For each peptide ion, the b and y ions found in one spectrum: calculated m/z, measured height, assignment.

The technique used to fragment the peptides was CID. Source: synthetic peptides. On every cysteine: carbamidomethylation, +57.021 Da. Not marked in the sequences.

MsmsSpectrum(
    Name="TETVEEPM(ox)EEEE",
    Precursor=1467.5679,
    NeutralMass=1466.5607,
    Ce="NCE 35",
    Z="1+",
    masses=[535.19, 779.28, 908.32, 933.39, 1037.36, 1062.43, 1136.43, 1191.47, 1237.48, 1320.51],
    heights=[2, 100, 11, 1, 10, 8, 4, 17, 10, 22],
    annotation=["y4", "y6", "y7", "b8", "y8", "b9", "y9", "b10", "y10", "b11"]
)

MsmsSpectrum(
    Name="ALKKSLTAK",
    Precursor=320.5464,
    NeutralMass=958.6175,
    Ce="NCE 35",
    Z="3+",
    masses=[147.11, 157.12, 185.13, 218.15, 221.16, 260.16, 264.68, 313.22, 321.22, 371.74, 388.26, 407.26, 432.28, 441.32, 444.80, 519.31, 528.35, 647.41],
    heights=[28, 44, 17, 6, 6, 4, 6, 4, 4, 6, 100, 11, 7, 20, 41, 9, 2, 7],
    annotation=["y1", "b3++", "b2", "y2", "b4++", "y5++", "b5++", "b3", "b6++", "b7++", "y7++", "b8++", "y4", "b4", "y8++", "y5", "b5", "y6"]
)

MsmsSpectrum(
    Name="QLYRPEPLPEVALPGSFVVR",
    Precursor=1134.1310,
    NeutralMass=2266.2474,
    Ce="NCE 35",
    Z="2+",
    masses=[405.21, 520.32, 561.31, 607.36, 661.86, 664.38, 697.38, 740.93, 753.92, 761.43, 787.41, 874.51, 884.46, 932.03, 945.55, 948.01, 997.55, 1013.56, 1044.62, 1047.08, 1070.10, 1094.60, 1223.64, 1270.72, 1322.71, 1383.80, 1393.75, 1480.85, 1506.83, 1706.95],
    heights=[4, 4, 11, 4, 4, 4, 4, 4, 7, 32, 43, 14, 4, 4, 14, 7, 21, 7, 54, 7, 32, 18, 21, 36, 11, 4, 11, 100, 32, 50],
    annotation=["b3", "y4", "b4", "y5", "b11++", "y6", "b12++", "y14++", "b13++", "y7", "b6", "y8", "b7", "y17++", "y9", "b17++", "b8", "y18++", "y10", "b19++", "y19++", "b9", "b10", "y12", "b11", "y13", "b12", "y14", "b13", "y16"]
)

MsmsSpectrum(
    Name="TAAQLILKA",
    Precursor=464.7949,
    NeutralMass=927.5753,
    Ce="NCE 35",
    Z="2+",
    masses=[173.09, 218.15, 244.13, 331.23, 372.19, 378.75, 420.27, 444.32, 485.27, 557.40, 598.36, 685.46, 711.44, 756.50, 827.53, 839.53],
    heights=[10, 10, 3, 8, 6, 4, 100, 6, 9, 6, 31, 5, 45, 28, 1, 2],
    annotation=["b2", "y2", "b3", "y3", "b4", "y7++", "b8++", "y4", "b5", "y5", "b6", "y6", "b7", "y7", "y8", "b8"]
)

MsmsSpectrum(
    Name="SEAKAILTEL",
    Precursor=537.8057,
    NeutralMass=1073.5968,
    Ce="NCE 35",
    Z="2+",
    masses=[217.08, 244.13, 261.14, 288.12, 362.19, 394.25, 407.74, 416.21, 472.26, 475.28, 487.25, 494.29, 588.36, 600.34, 659.40, 713.42, 787.49, 814.47, 858.53, 943.51],
    heights=[17, 2, 18, 4, 43, 2, 7, 11, 100, 53, 9, 1, 7, 64, 6, 80, 6, 56, 31, 51],
    annotation=["b2", "b5++", "y2", "b3", "y3", "y7++", "b8++", "b4", "b9++", "y4", "b5", "y9++", "y5", "b6", "y6", "b7", "y7", "b8", "y8", "b9"]
)

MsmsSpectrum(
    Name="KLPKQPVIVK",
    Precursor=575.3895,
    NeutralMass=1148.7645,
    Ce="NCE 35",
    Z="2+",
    masses=[242.19, 246.18, 339.24, 359.27, 406.27, 452.80, 454.80, 458.33, 467.33, 502.34, 511.34, 555.39, 595.39, 683.45, 791.51, 811.54, 904.60, 908.59, 1003.67, 1021.68],
    heights=[12, 5, 2, 4, 4, 2, 95, 3, 5, 12, 68, 17, 2, 9, 3, 4, 11, 100, 14, 13],
    annotation=["b2", "y2", "b3", "y3", "y7++", "b8++", "y8++", "y4", "b4", "b9++", "y9++", "y5", "b5", "y6", "b7", "y7", "b8", "y8", "b9", "y9"]
)

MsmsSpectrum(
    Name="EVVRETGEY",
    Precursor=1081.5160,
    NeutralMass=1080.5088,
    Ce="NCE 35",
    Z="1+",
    masses=[368.15, 469.19, 484.29, 598.24, 613.33, 714.38, 754.34, 771.40, 853.41, 900.44, 952.47],
    heights=[2, 2, 14, 2, 7, 3, 10, 13, 5, 100, 38],
    annotation=["y3", "y4", "b4", "y5", "b5", "b6", "y6", "b7", "y7", "b8", "y8"]
)

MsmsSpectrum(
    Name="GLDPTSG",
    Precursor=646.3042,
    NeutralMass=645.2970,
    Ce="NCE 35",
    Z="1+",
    masses=[264.12, 286.14, 361.17, 383.19, 476.20, 484.24, 571.27],
    heights=[2, 2, 100, 4, 37, 23, 88],
    annotation=["y3", "b3", "y4", "b4", "y5", "b5", "b6"]
)

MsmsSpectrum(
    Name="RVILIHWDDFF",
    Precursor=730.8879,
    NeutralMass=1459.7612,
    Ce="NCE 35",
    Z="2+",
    masses=[313.15, 366.75, 369.26, 428.18, 459.79, 482.34, 517.30, 543.21, 546.76, 574.81, 595.43, 603.30, 648.35, 732.49, 866.35, 918.57, 979.43, 1033.59, 1092.51, 1148.62],
    heights=[3, 7, 4, 1, 8, 13, 22, 2, 2, 100, 62, 2, 44, 2, 36, 10, 7, 3, 4, 5],
    annotation=["y2", "b6++", "b3", "y3", "b7++", "b4", "b8++", "y4", "y8++", "b9++", "b5", "y9++", "b10++", "b6", "y6", "b7", "y7", "b8", "y8", "b9"]
)

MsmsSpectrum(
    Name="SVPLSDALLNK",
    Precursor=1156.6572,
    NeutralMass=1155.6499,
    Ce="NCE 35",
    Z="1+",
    masses=[374.24, 484.28, 487.32, 558.36, 670.34, 673.39, 760.42, 783.42, 896.51, 970.56, 1010.55],
    heights=[3, 12, 7, 18, 3, 5, 10, 6, 4, 100, 2],
    annotation=["y3", "b5", "y4", "y5", "b7", "y6", "y7", "b8", "b9", "y9", "b10"]
)

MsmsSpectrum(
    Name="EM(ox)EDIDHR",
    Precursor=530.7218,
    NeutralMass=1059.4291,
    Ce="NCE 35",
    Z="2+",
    masses=[175.12, 312.18, 427.20, 466.20, 521.15, 540.29, 655.32, 749.27, 784.36],
    heights=[2, 8, 4, 3, 100, 2, 2, 2, 3],
    annotation=["y1", "y2", "y3", "y7++", "b4", "y4", "y5", "b6", "y6"]
)